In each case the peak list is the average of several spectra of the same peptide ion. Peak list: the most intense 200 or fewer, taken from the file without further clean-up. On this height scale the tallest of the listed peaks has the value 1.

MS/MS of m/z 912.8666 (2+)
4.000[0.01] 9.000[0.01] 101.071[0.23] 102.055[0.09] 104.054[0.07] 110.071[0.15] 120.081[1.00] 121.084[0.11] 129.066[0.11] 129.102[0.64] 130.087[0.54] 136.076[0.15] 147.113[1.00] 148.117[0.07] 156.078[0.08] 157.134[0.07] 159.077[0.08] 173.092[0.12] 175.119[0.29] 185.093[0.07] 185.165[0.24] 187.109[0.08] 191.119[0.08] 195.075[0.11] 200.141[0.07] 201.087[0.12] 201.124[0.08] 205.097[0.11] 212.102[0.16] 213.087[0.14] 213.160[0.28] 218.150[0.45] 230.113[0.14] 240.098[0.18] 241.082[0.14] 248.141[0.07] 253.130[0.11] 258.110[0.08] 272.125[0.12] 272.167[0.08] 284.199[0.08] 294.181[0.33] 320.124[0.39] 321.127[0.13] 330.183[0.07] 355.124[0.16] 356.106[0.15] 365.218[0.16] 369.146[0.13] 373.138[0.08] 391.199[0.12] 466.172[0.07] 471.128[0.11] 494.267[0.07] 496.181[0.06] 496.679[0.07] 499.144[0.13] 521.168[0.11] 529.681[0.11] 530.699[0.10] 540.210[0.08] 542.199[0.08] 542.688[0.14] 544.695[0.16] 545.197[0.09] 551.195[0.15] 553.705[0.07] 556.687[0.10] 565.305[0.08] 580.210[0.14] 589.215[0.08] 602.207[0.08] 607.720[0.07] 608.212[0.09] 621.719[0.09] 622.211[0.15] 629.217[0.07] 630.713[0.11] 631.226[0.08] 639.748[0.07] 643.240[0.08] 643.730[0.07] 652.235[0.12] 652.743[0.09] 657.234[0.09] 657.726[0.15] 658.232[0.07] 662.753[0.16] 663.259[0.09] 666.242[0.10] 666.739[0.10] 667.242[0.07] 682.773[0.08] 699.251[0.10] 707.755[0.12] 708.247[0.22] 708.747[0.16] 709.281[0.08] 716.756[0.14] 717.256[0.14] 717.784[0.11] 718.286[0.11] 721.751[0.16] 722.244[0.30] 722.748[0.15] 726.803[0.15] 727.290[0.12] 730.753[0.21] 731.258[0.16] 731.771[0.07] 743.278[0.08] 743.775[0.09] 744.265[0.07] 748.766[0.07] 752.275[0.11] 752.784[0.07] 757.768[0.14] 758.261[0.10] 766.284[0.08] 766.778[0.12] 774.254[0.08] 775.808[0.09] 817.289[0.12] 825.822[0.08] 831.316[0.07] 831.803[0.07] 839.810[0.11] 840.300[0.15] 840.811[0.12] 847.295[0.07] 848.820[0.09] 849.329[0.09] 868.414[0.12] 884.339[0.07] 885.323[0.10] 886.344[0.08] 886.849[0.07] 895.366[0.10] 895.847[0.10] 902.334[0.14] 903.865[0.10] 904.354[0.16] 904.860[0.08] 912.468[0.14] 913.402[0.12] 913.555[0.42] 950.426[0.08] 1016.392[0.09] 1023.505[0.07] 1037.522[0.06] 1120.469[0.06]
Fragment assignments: 120.081 imm(F); 147.113 y1; 129.102 y1-18; 130.087 y1-17; 294.181 y2; 101.071 a1; 240.098 b2-18; 904.354 precursor-17(2+); 365.218 y3; 355.124 b3-18; 356.106 b3-17; 726.803 y13(2+); 230.113 a2; 241.082 b2-17; 121.084 imm(F) 13C; 903.865 precursor-18(2+); 1016.392 y9-17; 775.808 y14-17(2+); 102.055 imm(E); 904.860 precursor-17(2+) 13C; 540.210 b5-18; 258.110 b2; 682.773 y12-17(2+); 373.138 b3; 148.117 y1 13C; 104.054 imm(M)
Sequence: QEDANFSNNAMAEAFK plus a potassium ion in place of a proton (+37.956 Da), site not determined
How sure: 90%
Taxon: Escherichia coli

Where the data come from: The sample originates from Escherichia coli. Which fragmentation method? HCD.